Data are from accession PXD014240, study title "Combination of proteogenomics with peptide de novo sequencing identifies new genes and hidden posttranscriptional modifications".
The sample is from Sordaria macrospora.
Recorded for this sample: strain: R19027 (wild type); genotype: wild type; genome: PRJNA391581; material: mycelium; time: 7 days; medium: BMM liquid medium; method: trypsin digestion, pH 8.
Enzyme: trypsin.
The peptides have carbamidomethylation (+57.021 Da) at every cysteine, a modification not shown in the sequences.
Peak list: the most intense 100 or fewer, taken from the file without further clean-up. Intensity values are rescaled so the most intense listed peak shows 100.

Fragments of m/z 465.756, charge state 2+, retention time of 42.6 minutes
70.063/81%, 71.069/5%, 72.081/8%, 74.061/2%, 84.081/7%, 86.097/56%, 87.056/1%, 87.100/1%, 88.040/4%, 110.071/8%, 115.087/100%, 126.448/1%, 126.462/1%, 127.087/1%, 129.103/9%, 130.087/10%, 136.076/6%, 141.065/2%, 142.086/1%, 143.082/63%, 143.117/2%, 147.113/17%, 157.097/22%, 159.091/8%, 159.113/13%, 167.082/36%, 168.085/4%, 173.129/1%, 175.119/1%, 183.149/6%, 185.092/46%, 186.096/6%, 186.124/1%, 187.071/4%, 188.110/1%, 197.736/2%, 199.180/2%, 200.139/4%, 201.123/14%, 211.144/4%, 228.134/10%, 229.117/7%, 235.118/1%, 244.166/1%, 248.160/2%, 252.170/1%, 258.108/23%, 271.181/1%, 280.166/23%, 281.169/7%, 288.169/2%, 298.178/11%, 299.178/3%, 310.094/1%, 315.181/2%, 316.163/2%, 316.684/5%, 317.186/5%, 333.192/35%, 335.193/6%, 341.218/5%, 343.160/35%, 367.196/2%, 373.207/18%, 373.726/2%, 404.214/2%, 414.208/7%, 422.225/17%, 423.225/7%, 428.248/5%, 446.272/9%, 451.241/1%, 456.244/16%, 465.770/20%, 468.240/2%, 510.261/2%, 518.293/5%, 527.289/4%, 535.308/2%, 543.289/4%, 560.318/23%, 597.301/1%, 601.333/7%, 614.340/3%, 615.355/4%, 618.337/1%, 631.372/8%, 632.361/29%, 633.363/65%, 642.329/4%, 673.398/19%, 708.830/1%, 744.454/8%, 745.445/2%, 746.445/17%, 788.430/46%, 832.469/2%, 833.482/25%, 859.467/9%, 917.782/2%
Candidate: AADINLWK (99%)
Elemental formula: C43H67N11O12 | Share of listed intensity explained: 44% | Backbone bonds with an ion: 7 of 7 | Precursor neutral mass: 929.497 Da
Peak labels: y1 at 147.11, y2 at 333.19, y3 at 446.27, y4 at 560.32, y5 at 673.40, y6 at 788.43, y7 at 859.47, b2 at 143.08, b3 at 258.11, y1-H2O at 129.10, y1-NH3 at 130.09, y2-H2O at 315.18, y2-NH3 at 316.16, y4-NH3 at 543.29, a2 at 115.09, int(INL) at 341.22, int(DIN) at 343.16, int(DINL) at 456.24, imm(K-NH3) at 84.08, imm(L/I) at 86.10, imm(N) at 87.06, imm(D) at 88.04, imm(W) at 159.09, imm(L/I) M+1 at 87.10